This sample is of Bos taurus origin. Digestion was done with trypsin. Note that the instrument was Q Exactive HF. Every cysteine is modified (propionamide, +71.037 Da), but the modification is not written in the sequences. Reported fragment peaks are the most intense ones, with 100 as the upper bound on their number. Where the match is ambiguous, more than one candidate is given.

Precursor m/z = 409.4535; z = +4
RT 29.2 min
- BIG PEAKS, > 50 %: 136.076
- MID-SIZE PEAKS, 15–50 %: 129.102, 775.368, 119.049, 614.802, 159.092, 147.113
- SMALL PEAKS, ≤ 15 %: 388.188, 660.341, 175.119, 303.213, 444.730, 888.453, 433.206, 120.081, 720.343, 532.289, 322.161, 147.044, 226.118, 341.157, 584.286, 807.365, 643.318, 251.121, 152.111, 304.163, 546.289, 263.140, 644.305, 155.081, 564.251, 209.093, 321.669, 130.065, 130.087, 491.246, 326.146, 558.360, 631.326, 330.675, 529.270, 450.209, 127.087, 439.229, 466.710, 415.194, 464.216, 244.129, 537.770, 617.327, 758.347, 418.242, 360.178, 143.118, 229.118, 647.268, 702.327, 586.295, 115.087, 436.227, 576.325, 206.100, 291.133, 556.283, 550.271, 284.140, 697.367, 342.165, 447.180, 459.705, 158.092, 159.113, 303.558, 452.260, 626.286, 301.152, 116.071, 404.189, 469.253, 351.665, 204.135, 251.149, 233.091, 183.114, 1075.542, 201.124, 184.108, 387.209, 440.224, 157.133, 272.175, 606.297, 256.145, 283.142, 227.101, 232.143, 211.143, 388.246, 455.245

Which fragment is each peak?
  147.113 y(1) +K
  303.213 y(2) +R
  152.111 y(2)²⁺
  418.242 y(3) +D
  532.289 y(4) +N
  660.341 y(5) +Q
  330.675 y(5)²⁺
  775.368 y(6) +D
  388.188 y(6)²⁺
  888.453 y(7) +L
  444.730 y(7)²⁺
  537.770 y(8)²⁺ +W
  586.295 y(9)²⁺ +P
  614.802 y(10)²⁺ +G
  491.246 y(12)³⁺ +DK
  464.216 b(4)
  129.102 y(1)-H2O
  130.087 y(1)-NH3
  643.318 y(5)-NH3
  321.669 y(5)-H2O²⁺
  322.161 y(5)-NH3²⁺
  758.347 y(6)-NH3
  606.297 y(10)-NH3²⁺
  127.087 int. GP-CO
  155.081 int. GP
  201.124 int. LD-CO
  229.118 int. LD
  244.129 int. DK
  256.145 int. PW-CO
  284.140 int. PW
  301.152 int. DKG
  415.194 int. WLD
  469.253 int. KGPW
  136.076 imm. Y
  159.092 imm. W

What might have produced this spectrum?
YDKGPWLDQNDRK
Assignment confidence: 0.99
Likely interfering peptide: TSHLPRPPQALEER (4+), giving y(1) 175.119, y(2) 304.163, b(3) 326.146, y(3) 433.206, b(4) 439.229, y(4) 546.289, y(5) 617.327